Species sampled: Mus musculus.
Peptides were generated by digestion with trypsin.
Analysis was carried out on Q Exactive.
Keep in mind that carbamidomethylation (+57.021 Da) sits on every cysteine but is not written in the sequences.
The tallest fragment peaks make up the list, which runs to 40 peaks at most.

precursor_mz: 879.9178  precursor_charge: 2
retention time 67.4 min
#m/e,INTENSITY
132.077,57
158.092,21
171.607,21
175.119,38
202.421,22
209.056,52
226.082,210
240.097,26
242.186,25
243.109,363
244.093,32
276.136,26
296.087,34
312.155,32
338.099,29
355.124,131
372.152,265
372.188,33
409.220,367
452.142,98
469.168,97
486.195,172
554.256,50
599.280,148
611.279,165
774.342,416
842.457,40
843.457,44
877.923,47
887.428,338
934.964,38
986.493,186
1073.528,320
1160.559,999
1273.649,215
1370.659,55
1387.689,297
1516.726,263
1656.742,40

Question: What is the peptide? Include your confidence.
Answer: NQENISSVLYSDSFR (0.99)

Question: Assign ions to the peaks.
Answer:
175.119  y1
409.220  y3
611.279  y5
774.342  y6
887.428  y7
986.493  y8
1073.528  y9
1160.559  y10
1273.649  y11
1387.689  y12
1516.726  y13
243.109  b2
372.152  b3
486.195  b4
599.280  b5
158.092  y1-NH3
1370.659  y12-NH3
226.082  b2-NH3
355.124  b3-NH3
469.168  b4-NH3
244.093  int EN

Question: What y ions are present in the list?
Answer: y1, y3, y5, y6, y7, y8, y9, y10, y11, y12 and y13.

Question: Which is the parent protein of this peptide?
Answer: Nebulin (Neb, A0A571BF58), residues 7245 to 7259 (shared; other genes: 1).

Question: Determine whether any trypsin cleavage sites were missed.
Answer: Missed cleavages: none.